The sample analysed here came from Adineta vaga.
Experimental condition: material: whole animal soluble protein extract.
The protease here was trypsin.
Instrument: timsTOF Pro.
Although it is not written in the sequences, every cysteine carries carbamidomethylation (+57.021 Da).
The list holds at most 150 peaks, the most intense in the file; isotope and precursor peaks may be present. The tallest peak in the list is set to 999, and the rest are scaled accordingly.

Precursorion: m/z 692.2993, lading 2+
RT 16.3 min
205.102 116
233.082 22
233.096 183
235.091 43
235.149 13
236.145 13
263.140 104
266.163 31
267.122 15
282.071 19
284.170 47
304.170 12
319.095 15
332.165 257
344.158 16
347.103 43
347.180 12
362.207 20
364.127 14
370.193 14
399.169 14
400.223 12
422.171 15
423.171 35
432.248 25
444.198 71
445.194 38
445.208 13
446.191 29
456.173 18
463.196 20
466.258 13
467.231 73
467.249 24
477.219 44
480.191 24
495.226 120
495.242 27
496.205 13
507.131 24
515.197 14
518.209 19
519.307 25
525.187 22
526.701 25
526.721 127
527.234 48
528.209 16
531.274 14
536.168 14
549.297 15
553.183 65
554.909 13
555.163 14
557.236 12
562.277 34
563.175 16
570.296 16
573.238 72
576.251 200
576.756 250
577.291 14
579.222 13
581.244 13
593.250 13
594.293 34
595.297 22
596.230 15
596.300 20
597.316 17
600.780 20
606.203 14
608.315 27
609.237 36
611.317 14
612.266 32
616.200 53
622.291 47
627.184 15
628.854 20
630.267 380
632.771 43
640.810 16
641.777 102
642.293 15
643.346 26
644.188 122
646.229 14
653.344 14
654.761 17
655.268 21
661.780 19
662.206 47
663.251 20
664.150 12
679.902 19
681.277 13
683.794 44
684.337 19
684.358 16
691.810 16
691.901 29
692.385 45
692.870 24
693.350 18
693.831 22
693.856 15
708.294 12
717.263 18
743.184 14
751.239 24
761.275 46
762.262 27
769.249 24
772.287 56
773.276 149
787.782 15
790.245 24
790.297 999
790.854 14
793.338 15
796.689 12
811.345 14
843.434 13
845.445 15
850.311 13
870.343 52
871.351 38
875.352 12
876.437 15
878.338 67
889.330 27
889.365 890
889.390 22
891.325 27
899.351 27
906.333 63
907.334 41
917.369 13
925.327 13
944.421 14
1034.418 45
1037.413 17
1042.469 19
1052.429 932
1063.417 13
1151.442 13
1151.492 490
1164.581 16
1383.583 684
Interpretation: TMVYVCGECHK
Match probability: 0.99
PTMs: only the fixed ones; Molecular formula: C57H90N16O18S3; Precursor mass error: +4.3 ppm; Bond coverage: 9 of 10; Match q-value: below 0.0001; Observed mass: 1382.584 Da; Residues whose order the peaks leave open: H10-K11
Fragment ions: a2 (205.102), b2 (233.096), int(VY) (263.140), y2-H2O (266.163), y2 (284.170), a3 (304.170), b3 (332.165), int(CGE) (347.103), int(VYV) (362.207), int(YVC) (423.171), y3 (444.198), y7 2+ (445.194), a4 (467.231), b4-H2O (477.219), int(YVCG) (480.191), b4 (495.226), int(CGEC) (507.131), y8-NH3 2+ (518.209), y8 2+ (526.721), y4 (573.238), y9 2+ (576.251), y9 2+ 13C (576.756), b5 (594.293), b5 13C (595.297), y5-H2O (612.266), y5 (630.267), y10-H2O 2+ (632.771), y10 2+ (641.777), precursor-NH3 2+ (683.794), y6-H2O (772.287), y6-NH3 (773.276), y6 (790.297), b7-H2O (793.338), b7 (811.345), y7 (889.365), y8-H2O (1034.418), y8 (1052.429), y9 (1151.492), precursor (1383.583)